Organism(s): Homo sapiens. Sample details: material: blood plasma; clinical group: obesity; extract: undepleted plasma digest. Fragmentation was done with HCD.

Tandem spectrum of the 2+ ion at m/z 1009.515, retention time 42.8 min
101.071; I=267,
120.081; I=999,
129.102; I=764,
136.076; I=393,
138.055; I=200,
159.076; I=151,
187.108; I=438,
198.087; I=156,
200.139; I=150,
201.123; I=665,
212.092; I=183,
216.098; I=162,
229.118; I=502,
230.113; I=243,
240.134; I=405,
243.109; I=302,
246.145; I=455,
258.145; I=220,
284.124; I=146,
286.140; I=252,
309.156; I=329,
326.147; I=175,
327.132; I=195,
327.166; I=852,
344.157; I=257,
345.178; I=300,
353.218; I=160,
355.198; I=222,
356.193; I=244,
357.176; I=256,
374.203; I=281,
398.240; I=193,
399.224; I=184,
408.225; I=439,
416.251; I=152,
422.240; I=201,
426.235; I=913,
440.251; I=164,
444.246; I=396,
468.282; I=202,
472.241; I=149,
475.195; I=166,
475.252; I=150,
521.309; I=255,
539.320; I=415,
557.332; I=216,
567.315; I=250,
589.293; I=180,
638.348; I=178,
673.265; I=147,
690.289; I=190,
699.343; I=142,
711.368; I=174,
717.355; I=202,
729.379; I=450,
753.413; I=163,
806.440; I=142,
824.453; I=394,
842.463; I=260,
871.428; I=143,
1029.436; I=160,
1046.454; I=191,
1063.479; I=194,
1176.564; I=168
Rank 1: ASVSVLGDILGSAMQNTQNL (confidence 0.99)
Elemental formula: C84H144N24O31S; Explained intensity: 60%; Backbone bonds with an ion: 13 of 19; From protein: Alpha-2-macroglobulin (A2M, P01023); Protein positions: 946-965; Protein's organism: Homo sapiens; Measured neutral mass: 2017.015 Da
Fragment matches:
immonium Q 101.071
b2 159.076
internal-SV 187.108
internal-NT-18 198.087
internal-NT 216.098
y2-17 229.118
internal-TQ 230.113
b3-18 240.134
internal-QN 243.109
y2 246.145
b3 258.145
internal-LGD 286.140
internal-QNT-18 326.147
b4-18 327.166
internal-QNT 344.157
b4 345.178
y3-18 356.193
y3-17 357.176
y3 374.203
internal-LGDI 399.224
a5 416.251
b5-18 426.235
b5 444.246
internal-MQNT 475.195
y4 475.252
b6-18 539.320
b6 557.332
y5 589.293
y6-18 699.343
b8-18 711.368
y6 717.355
b8 729.379
b9-18 824.453
b9 842.463
y10-17 1046.454
y10 1063.479
y11 1176.564